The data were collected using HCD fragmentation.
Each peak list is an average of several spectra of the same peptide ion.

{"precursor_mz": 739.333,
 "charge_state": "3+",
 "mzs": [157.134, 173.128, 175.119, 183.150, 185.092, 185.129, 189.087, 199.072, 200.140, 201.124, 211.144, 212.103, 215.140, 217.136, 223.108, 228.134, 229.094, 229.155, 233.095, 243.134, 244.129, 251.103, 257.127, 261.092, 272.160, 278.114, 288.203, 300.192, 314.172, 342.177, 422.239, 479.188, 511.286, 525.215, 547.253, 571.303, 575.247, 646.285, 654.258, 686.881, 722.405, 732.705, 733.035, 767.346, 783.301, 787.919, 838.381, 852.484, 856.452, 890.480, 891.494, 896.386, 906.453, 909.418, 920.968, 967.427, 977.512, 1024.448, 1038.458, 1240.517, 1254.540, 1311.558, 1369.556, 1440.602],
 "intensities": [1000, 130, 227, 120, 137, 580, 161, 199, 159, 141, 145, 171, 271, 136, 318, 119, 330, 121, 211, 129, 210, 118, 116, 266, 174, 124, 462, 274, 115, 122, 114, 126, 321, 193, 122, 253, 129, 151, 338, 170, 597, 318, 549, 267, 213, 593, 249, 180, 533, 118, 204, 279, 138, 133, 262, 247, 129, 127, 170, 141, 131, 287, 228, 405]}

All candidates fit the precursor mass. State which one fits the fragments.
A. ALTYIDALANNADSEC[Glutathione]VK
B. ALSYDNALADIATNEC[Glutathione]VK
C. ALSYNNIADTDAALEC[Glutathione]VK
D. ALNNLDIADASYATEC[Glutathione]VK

C: ALSYNNIADTDAALEC[Glutathione]VK.

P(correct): 99%
Peak assignments:
ion	m/z
a2	157.134
b2	185.129
y2-NH3	229.155
b3	272.160
ALE internal	314.172
NNI internal	342.177
SYNN internal	479.188
b6-NH3	646.285
y3	654.258
y4	783.301
y5	896.386
y6	967.427
y7	1038.458
y9	1254.540
y10	1369.556
y11	1440.602